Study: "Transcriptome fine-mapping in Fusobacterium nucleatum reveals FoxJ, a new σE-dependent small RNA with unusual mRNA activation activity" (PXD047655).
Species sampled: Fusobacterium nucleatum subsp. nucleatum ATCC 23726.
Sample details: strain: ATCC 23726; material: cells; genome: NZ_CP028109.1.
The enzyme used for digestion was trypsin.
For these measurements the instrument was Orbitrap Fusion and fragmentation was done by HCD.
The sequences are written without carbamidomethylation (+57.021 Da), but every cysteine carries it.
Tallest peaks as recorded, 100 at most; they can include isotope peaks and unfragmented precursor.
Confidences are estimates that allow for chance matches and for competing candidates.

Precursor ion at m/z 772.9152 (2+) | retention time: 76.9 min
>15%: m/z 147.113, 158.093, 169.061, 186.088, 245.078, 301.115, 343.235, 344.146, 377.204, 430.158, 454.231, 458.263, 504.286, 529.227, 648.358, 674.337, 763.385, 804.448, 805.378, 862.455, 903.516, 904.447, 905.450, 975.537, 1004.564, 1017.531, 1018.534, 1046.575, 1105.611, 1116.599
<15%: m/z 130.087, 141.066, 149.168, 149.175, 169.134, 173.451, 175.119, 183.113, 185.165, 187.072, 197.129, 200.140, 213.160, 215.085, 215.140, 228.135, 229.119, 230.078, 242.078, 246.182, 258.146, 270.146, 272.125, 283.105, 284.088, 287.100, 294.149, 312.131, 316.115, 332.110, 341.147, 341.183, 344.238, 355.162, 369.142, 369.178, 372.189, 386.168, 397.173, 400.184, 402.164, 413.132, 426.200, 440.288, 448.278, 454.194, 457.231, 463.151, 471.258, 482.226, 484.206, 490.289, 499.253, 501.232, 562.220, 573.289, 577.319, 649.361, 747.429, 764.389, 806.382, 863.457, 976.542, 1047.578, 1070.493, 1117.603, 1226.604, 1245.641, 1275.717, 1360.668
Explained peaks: y1 +K = 147.113, y3 +TE = 377.204, y4 +L = 490.289, y6 +GT = 648.358, y7 +N[+0.9840] = 763.385, y8 +V = 862.455, y9 +L = 975.537, y10 +A = 1046.575, b3 +VGD = 272.125, b4 +N = 386.168, b5 +I = 499.253, y1-NH3 = 130.087, y2-H2O = 258.146, b4-NH3 = 369.142, b5-NH3 = 482.226, a5 = 471.258, y6 isotope = 649.361, y7 isotope = 764.389, y8 isotope = 863.457, y9 isotope = 976.542, y10 isotope = 1047.578
Suggested sequence: VGDNIALVN[+0.9840]GTLTEK
Match confidence: very high, 99%
Other candidates: none close
Molecular formula: C66H113N17O25
Error: +4.2 ppm
Explained intensity: 20%
Backbone bonds with an ion: 10 of 14
Taxon: Fusobacterium nucleatum
Measured neutral mass: 1543.816 Da
Order not fixed by the main ion series: V1-D3, G10-T11, T13-E14